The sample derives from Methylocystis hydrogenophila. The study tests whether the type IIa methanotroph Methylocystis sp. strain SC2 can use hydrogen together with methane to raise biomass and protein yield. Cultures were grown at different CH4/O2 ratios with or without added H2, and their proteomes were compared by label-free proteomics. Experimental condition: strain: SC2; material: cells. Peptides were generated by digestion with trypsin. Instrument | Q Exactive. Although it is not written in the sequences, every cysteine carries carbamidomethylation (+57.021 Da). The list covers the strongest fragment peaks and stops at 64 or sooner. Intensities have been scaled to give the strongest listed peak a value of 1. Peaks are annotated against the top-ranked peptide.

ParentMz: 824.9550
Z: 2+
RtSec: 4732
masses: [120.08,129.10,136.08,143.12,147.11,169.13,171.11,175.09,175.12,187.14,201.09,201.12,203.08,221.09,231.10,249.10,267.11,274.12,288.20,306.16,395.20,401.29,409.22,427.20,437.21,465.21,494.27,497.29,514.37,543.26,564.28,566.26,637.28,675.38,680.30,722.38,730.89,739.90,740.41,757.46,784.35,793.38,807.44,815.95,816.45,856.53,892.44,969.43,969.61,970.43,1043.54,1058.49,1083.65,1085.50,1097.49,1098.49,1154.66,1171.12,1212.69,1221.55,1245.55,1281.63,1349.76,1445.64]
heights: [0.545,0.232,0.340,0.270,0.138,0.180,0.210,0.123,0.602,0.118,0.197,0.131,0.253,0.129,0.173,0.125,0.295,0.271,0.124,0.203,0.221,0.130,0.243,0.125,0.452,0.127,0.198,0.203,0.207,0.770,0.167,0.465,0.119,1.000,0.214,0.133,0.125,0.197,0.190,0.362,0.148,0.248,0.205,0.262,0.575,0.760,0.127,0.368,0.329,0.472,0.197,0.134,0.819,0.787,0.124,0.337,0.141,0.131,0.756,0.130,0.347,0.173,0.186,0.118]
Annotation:
675.38	y11++
1083.65	y9+
856.53	y7+
1212.69	y10+
175.12	y1+
816.45	precursor-NH3++
566.26	b5+
437.21	b4+
757.46	y6+
969.61	y8+
267.11	internal EH
143.12	a2+
815.95	precursor-H2O++
793.38	b7+
409.22	a4+
680.30	b6+
171.11	b2+
514.37	y4+
739.90	y12++
1349.76	y11+
401.29	y3+
892.44	b8+
249.10	internal EH-H2O
730.89	y12-H2O++
288.20	y2+
Peptide call: GLEHENIVNEIILR, probability 0.99
PTMs: none
Theoretical neutral mass: 1647.8944 Da
Error: +0.6 ppm
Bonds covered: 11 of 13
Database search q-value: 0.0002